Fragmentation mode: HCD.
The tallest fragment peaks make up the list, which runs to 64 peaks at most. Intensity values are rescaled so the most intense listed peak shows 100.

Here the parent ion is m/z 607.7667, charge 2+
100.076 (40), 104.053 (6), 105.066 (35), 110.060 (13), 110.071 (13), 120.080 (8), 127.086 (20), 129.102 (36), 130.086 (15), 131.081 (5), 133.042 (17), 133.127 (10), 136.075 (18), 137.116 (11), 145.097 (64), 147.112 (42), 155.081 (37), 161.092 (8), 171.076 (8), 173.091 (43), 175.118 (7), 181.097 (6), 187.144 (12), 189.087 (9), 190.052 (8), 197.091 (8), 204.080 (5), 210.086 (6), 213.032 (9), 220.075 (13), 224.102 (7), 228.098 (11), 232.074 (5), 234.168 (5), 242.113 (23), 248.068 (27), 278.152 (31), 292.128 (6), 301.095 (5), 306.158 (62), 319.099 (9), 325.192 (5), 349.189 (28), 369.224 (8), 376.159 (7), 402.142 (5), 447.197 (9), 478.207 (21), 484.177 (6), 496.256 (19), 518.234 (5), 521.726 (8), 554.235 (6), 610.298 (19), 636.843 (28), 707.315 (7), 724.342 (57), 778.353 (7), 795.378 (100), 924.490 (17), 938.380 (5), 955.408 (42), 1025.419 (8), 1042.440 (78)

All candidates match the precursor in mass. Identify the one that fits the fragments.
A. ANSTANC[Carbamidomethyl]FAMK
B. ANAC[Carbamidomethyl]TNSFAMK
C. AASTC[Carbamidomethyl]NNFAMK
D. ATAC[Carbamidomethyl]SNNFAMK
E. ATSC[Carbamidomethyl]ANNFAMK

Answer E: ATSC[Carbamidomethyl]ANNFAMK.

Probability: 99%
Peaks accounted for: 104.05 is imm. M; 120.08 is imm. F; 129.10 is y1-H2O; 130.09 is y1-NH3; 133.04 is imm. C(cam); 145.10 is a2; 147.11 is y1; 155.08 is b2-H2O; 161.09 is internal TS-CO; 171.08 is internal TS-H2O; 173.09 is b2; 189.09 is internal TS; 204.08 is internal C[Carbamidomethyl]A-CO; 220.08 is internal SC[Carbamidomethyl]-CO; 232.07 is internal C[Carbamidomethyl]A; 242.11 is b3-H2O; 248.07 is internal SC[Carbamidomethyl]; 278.15 is y2; 349.19 is y3; 376.16 is internal NNF; 402.14 is b4-H2O; 447.20 is internal ANNF; 478.21 is y8++; 496.26 is y4; 521.73 is y9++; 610.30 is y5; 707.32 is y6-NH3; 724.34 is y6; 778.35 is y7-NH3; 795.38 is y7; 938.38 is y8-NH3; 955.41 is y8; 1025.42 is y9-NH3; 1042.44 is y9